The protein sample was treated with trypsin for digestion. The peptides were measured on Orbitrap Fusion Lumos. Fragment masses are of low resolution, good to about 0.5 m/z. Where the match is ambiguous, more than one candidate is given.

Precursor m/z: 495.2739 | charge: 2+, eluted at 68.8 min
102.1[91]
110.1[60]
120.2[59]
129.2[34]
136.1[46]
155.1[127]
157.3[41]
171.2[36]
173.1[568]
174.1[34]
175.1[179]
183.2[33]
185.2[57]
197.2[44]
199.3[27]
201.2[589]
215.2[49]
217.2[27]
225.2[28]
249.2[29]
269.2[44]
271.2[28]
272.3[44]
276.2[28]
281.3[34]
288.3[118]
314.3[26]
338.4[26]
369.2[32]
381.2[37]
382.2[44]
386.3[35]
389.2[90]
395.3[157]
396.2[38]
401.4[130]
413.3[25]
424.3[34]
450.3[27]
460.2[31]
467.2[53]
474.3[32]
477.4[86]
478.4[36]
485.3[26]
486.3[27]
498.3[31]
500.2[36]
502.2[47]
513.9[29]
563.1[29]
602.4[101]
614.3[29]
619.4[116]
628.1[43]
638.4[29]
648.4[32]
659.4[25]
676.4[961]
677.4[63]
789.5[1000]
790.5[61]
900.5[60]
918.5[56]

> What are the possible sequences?
- AELGW[+31.9898]LIR, probability 0.90

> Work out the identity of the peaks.
175.1 [y1+ +R], 288.3 [y2+ +I], 401.4 [y3+ +L], 619.4 [y4+ +W[+31.9898]], 676.4 [y5+ +G], 789.5 [y6+ +L], 395.3 [y6++], 918.5 [y7+ +E], 201.2 [b2+ +AE], 314.3 [b3+ +L], 271.2 [y2-NH3+], 602.4 [y4-NH3+], 659.4 [y5-NH3+], 900.5 [y7-H2O+], 183.2 [b2-H2O+], 173.1 [a2+], 677.4 [y5+ 13C], 790.5 [y6+ 13C]

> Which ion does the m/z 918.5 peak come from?
m/z 918.5 represents y7+, namely the last 7 residues (ELGWLIR), charge 1+.

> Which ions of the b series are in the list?
b2 and b3.

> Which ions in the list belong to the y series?
y1, y2, y3, y4, y5, y6 and y7.